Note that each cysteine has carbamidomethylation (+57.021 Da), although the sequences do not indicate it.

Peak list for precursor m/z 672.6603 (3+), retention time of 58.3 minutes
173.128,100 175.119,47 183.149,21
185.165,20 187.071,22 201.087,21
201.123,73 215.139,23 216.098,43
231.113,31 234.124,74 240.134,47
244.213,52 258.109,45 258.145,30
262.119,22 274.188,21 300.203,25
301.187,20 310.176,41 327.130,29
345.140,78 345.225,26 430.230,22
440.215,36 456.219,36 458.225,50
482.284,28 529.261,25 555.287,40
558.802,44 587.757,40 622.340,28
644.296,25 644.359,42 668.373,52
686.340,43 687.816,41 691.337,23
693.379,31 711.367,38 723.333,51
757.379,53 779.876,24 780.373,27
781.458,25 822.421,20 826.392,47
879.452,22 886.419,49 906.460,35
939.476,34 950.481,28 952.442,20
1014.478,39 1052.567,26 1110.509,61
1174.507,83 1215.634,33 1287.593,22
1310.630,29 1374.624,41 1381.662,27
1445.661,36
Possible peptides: {"ISGAEIASICQEAGM[Oxidation]HAVR": "99%"}
Monoisotopic mass: 2014.9564 Da
Precursor mass error: +1.3 ppm
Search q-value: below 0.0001
Protein: 26s proteasome subunit P45 family protein, putative (EHI_177320, C4LY36)
Taxon: Entamoeba histolytica
Order taken from the database: I1-S2, A4-E5, G14-M15
Annotated peaks: 173.128: a2; 175.119: y1; 201.087: int AE; 201.123: b2; 216.098: int SGA; 240.134: b3-H2O; 258.109: int QE; 258.145: b3; 274.188: y2; 345.140: int SGAE; 345.225: y3; 430.230: a5; 440.215: b5-H2O; 458.225: b5; 482.284: y4; 587.757: y10^2; 622.340: y6-CH4SO; 644.296: y11^2; 686.340: y6; 687.816: y12^2; 691.337: y13-CH4SO^2; 693.379: y7-CH4SO; 711.367: b8-H2O; 723.333: y13^2; 757.379: y7; 779.876: y14^2; 780.373: y14^2 M+1; 822.421: y8-CH4SO; 886.419: y8; 950.481: y9-CH4SO; 1014.478: y9; 1110.509: y10-CH4SO; 1174.507: y10; 1287.593: y11; 1310.630: y12-CH4SO; 1374.624: y12; 1381.662: y13-CH4SO; 1445.661: y13

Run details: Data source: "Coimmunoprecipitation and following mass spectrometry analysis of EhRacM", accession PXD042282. Species of origin: Entamoeba histolytica HM-1:IMSS. Conditions of this sample: strain: HM-1:IMSS; material: trophozoites; genotype: HA-EhRacM overexpression; treatment: DSP crosslinking; medium: BIS medium; extract: anti-HA co-immunoprecipitation eluate. The proteins were cleaved with trypsin. These spectra were measured on Orbitrap Fusion Lumos.